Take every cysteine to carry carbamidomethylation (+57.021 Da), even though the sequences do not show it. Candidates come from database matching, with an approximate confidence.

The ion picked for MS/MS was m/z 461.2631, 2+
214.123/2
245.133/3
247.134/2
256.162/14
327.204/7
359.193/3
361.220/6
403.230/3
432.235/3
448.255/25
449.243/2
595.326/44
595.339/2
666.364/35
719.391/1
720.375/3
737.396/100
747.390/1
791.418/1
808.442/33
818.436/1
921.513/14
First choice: LAAAFSVSR
Reliability: 99%
PTMs: none | Molecular formula: C41H68N12O12 | Theoretical neutral mass: 920.5080 Da | Matched intensity: 93% | Bond coverage: 7 of 8 | Measured neutral mass: 920.512 Da
Interpreted peaks: b3 (256.162); b4 (327.204); y3 (361.220); y4 (448.255); y5 (595.326); y6 (666.364); y7-H2O (719.391); y7-NH3 (720.375); y7 (737.396); b8 (747.390); y8-NH3 (791.418); y8 (808.442); p (921.513)

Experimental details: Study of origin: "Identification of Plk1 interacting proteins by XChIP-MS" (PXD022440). The sample comes from Xenopus laevis. Sample details: material: chromatin immunoprecipitate from sperm nuclei replicated in egg extract; extract: formaldehyde cross-linked chromatin immunoprecipitation, in-gel tryptic digest. For digestion, trypsin was used. Instrument used: TripleTOF 4600.